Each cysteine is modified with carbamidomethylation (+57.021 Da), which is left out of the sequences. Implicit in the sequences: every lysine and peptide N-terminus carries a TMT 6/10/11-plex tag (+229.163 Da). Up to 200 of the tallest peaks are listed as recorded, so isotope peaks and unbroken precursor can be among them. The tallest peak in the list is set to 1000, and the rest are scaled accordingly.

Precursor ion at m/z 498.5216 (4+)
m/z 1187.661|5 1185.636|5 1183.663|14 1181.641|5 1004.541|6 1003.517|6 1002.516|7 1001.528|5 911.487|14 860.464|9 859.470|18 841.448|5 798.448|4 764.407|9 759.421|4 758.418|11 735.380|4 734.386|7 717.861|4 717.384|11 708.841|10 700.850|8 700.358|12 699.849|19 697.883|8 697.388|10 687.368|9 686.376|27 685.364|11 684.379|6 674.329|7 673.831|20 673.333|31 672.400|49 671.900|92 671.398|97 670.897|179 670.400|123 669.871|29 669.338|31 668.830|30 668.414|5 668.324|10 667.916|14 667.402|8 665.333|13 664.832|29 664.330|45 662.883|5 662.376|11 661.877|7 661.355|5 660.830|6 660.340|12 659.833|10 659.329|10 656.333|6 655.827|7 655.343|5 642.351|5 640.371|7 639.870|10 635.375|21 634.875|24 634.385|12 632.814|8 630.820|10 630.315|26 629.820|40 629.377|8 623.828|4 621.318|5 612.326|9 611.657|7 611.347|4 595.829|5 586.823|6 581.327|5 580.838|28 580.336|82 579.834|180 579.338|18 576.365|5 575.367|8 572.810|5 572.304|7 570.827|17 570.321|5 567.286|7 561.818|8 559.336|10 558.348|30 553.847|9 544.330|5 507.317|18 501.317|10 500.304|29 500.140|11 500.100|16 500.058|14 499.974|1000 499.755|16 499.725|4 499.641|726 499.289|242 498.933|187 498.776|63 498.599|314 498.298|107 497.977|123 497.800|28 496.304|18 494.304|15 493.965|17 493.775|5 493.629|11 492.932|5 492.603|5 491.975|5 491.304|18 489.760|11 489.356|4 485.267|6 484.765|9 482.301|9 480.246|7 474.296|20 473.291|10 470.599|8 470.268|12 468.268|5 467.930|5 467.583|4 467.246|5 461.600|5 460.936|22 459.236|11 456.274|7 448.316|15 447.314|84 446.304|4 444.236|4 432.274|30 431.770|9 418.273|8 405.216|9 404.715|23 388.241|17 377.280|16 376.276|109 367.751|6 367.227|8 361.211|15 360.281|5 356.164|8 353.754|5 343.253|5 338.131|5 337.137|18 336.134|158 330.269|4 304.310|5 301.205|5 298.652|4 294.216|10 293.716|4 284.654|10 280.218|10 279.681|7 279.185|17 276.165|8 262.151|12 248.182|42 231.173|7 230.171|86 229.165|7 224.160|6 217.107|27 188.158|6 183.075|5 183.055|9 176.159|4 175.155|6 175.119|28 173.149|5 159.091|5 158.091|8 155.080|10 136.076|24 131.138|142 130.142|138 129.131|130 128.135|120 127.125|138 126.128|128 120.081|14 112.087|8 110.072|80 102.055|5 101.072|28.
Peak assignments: 376.276 (y1 +K) | 447.314 (y2 +A) | 224.160 (y2 2+) | 575.367 (y3 +Q) | 367.227 (y5 2+ +SA) | 301.205 (b1 +A) | 388.241 (b2 +S) | 501.317 (b3 +L) | 629.377 (b4 +Q) | 758.418 (b5 +E) | 859.470 (b6 +T) | 572.304 (b8 2+ +HF) | 629.820 (b9 2+ +D) | 673.333 (b10 2+ +S) | 708.841 (b11 2+ +A) | 558.348 (y3-NH3) | 279.681 (y3-NH3 2+) | 841.448 (b6-H2O) | 489.760 (b7-H2O 2+) | 664.330 (b10-H2O 2+) | 699.849 (b11-H2O 2+) | 101.072 (Q immonium) | 102.055 (E immonium) | 110.072 (H immonium) | 120.081 (F immonium) | 230.171 (tag ion) | 126.128 (reporter ion) | 127.125 (reporter ion) | 128.135 (reporter ion) | 129.131 (reporter ion) | 130.142 (reporter ion) | 131.138 (reporter ion) | 231.173 (tag ion isotope) | 377.280 (y1 isotope) | 448.316 (y2 isotope) | 572.810 (b8 2+ isotope) | 576.365 (y3 isotope) | 664.832 (b10-H2O 2+ isotope) | 665.333 (b10-H2O 2+ 2nd isotope) | 673.831 (b10 2+ isotope) | 674.329 (b10 2+ 2nd isotope) | 759.421 (b5 isotope)
Best match: ASLQETHFDSAQAK
Assignment confidence: very high, 99%
Alternative assignments: none close
PTMs: only the fixed ones | Precursor mass error: +2.4 ppm | Stretches of unproven order: H7-F8

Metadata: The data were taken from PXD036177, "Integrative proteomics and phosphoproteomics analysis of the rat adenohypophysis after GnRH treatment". The sample was taken from Rattus norvegicus. The proteins underwent trypsin digestion. Run on Q Exactive HF, fragmented with HCD.